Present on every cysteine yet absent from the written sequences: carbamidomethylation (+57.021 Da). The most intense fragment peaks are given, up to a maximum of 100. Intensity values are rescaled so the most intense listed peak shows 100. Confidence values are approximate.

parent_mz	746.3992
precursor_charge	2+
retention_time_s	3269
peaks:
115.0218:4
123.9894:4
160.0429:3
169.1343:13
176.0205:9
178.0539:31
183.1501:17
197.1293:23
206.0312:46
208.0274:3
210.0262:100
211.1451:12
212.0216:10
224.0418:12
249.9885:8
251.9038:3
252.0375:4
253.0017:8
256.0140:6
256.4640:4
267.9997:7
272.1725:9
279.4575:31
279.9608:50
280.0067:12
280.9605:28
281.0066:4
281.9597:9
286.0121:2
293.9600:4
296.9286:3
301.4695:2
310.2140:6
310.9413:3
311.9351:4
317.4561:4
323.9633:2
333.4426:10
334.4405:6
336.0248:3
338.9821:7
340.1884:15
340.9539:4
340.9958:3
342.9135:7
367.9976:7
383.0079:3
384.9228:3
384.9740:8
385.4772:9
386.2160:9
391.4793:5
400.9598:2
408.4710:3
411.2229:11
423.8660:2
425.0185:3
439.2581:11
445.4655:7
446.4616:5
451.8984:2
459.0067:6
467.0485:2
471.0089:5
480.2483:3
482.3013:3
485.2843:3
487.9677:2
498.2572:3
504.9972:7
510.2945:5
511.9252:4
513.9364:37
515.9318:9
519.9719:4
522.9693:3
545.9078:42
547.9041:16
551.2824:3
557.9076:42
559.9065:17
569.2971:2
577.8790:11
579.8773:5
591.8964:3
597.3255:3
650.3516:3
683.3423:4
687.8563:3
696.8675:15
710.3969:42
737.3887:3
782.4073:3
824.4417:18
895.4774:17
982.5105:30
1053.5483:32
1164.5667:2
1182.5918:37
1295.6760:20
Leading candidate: VPIEASANPQVNPR
Assignment confidence: 0.99
Elemental formula: C64H106N20O21
Calculated monoisotopic mass: 1490.7841 Da
Intensity explained: 30%
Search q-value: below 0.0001
Measured neutral mass: 1490.784 Da
Marked peaks: 272.1725 y2 | 386.2160 y3 | 485.2843 y4 | 710.3969 y6 | 824.4417 y7 | 895.4774 y8 | 982.5105 y9 | 1053.5483 y10 | 1182.5918 y11 | 1295.6760 y12 | 696.8675 y13^2 | 197.1293 b2 | 310.2140 b3 | 439.2581 b4 | 510.2945 b5 | 597.3255 b6 | 782.4073 b8 | 687.8563 y13-H2O^2 | 650.3516 b7-H2O | 169.1343 a2 | 482.3013 a5 | 340.1884 int(PIE) | 411.2229 int(PIEA) | 498.2572 int(PIEAS) | 569.2971 int(PIEASA)

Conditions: Protease for the digest: trypsin. Spectra from Q Exactive.